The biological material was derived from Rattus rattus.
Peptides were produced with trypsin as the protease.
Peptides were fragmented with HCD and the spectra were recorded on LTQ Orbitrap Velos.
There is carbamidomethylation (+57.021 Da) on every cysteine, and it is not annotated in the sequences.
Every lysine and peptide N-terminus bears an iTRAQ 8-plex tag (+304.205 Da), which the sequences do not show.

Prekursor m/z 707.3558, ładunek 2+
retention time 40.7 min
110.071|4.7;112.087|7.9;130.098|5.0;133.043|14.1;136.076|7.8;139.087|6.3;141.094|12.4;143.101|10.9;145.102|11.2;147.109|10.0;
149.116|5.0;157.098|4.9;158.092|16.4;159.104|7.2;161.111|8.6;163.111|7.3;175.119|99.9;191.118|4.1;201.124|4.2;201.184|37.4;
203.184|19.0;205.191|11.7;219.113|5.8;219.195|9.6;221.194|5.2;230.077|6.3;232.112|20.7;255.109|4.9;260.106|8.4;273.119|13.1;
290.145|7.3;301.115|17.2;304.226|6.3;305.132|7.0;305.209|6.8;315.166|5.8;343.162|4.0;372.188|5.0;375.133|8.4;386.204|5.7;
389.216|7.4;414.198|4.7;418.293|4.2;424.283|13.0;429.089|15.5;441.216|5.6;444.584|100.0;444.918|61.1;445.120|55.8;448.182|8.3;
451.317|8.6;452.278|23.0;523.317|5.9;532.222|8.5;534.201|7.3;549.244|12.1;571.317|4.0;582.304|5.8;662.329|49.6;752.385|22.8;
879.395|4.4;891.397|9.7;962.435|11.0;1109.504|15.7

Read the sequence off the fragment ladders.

The precursor sits at m/z 707.3558 with charge 2+, so the neutral mass is 1412.697 Da.

From a start of water plus a proton (19.018), the y ions read from the C-terminal end:
y1 175.119: +156.101 = R
y2 290.145: +115.026 = D
y3 389.216: +99.071 = V
y4 549.244: +160.028 = C(+57.02)
y5 662.329: +113.085 = L/I
y(n) 891.397: +229.068 = a gap that could be D + N
y(n) 962.435: +71.038 = A
Intact peptide (MH+) less the final y ion: 451.27 = F with the terminal +304.21

b series, read from the N-terminus, starting from a proton (1.007):
b1 452.278: +451.271 = F with the terminal +304.21
b2 523.317: +71.039 = A
b(n) 752.385: +229.068 = a gap that could be D + N

That gives FA(229.068 Da)LCVDR; these steps do not settle the rest. Leu and Ile weigh the same, so both are written L.

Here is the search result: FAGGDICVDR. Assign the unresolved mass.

229.068 = GGD (calculated 229.070)
The whole peptide comes to 1412.703 Da, against 1412.697 measured.

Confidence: confident
Matched peaks:
mz,ion
175.119,y1
290.145,y2
389.216,y3
549.244,y4
662.329,y5
891.397,y8
962.435,y9
452.278,b1
523.317,b2
752.385,b5
158.092,y1-NH3
273.119,y2-NH3
372.188,y3-NH3
532.222,y4-NH3
424.283,a1
230.077,int(GGD)
301.115,int(AGGD)
343.162,int(GGDI)
375.133,int(CVD)
112.087,immonium R-NH3
133.043,immonium C(cam)
305.209,cleaved tag